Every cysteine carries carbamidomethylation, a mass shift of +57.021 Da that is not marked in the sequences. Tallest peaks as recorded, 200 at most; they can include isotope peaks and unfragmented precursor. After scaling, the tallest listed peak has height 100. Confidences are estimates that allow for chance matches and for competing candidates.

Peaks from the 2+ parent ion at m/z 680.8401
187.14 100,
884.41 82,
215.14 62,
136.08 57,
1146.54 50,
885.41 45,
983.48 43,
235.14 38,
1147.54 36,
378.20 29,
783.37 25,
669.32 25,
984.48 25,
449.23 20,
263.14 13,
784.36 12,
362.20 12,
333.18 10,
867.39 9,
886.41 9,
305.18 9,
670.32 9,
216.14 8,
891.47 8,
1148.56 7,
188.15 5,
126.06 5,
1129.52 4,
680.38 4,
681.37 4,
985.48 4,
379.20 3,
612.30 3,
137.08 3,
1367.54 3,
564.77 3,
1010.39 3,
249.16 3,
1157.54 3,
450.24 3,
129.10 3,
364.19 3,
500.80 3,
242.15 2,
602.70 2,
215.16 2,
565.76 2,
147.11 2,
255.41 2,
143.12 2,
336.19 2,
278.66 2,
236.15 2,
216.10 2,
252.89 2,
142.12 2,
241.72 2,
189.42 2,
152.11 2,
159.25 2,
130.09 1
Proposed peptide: TLYVTNGYSGGTK, very high
Modified residues: none; Calculated monoisotopic mass: 1359.6670 Da; Mass error: -1.0 ppm; Bond coverage: 10 of 12; Source protein: Noelin (OLFM1, Q99784); Protein positions: 411-423; Species: Homo sapiens
Fragment assignments: y1-H2O 129.10 | y1-NH3 130.09 | immonium Y 136.08 | immonium Y M+1 137.08 | y1 147.11 | a2 187.14 | a2 M+1 188.15 | b2 215.14 | internal TN 216.10 | b2 M+1 216.14 | internal YV-CO 235.14 | internal YV 263.14 | y3 305.18 | y4 362.20 | internal YVT 364.19 | b3 378.20 | b3 M+1 379.20 | y5 449.23 | y5 M+1 450.24 | y11-H2O^2 564.77 | y6 612.30 | y7 669.32 | y7 M+1 670.32 | y8 783.37 | y9-NH3 867.39 | y9 884.41 | y9 M+1 885.41 | y10 983.48 | y10 M+1 984.48 | y10 M+2 985.48 | y11-NH3 1129.52 | y11 1146.54 | y11 M+1 1147.54

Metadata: Taxonomy: Homo sapiens. Precursor fragmentation: HCD.